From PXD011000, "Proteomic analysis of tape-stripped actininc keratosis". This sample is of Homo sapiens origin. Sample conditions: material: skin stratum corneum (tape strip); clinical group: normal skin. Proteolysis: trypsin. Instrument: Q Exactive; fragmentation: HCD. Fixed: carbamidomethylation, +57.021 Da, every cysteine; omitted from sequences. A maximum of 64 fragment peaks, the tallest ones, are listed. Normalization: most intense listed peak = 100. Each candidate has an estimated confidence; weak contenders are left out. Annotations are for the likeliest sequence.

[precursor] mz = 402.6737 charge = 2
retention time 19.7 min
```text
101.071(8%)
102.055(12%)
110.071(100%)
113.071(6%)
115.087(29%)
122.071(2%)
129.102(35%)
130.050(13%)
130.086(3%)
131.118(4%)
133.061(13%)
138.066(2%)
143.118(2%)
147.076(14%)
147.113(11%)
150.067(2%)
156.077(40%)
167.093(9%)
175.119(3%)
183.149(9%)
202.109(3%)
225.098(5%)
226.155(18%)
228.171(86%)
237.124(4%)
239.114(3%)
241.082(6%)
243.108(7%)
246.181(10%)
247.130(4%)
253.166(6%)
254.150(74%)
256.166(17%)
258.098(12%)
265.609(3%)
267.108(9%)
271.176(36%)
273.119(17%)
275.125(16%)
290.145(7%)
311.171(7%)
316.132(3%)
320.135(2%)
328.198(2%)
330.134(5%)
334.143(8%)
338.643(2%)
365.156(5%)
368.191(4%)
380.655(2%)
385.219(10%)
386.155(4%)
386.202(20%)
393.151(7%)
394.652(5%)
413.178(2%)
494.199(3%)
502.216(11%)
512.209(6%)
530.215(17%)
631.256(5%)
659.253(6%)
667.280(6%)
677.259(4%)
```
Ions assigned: 156.077 [y1 +H], 243.108 [y2 +S], 330.134 [y3 +S], 530.215 [y5 +EA], 265.609 [y5++], 667.280 [y6 +H], 334.143 [y6++], 275.125 [b2 +HH], 138.066 [y1-H2O], 225.098 [y2-H2O], 512.209 [y5-H2O], 386.155 [b3-H2O], 631.256 [b6-H2O], 316.132 [b6-H2O++], 247.130 [a2], 102.055 [immonium E], 110.071 [immonium H]
Peptide call: HHEASSH (98%)
Precursor mass error: +2.2 ppm; Bond coverage: 5 of 6; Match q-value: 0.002; Protein match: Filaggrin (FLG, P20930); Location: 913-919; Species: Homo sapiens; Neutral mass: 803.333 Da; Specificity: one end was not made by the enzyme; Residues the ladder does not order: E3-A4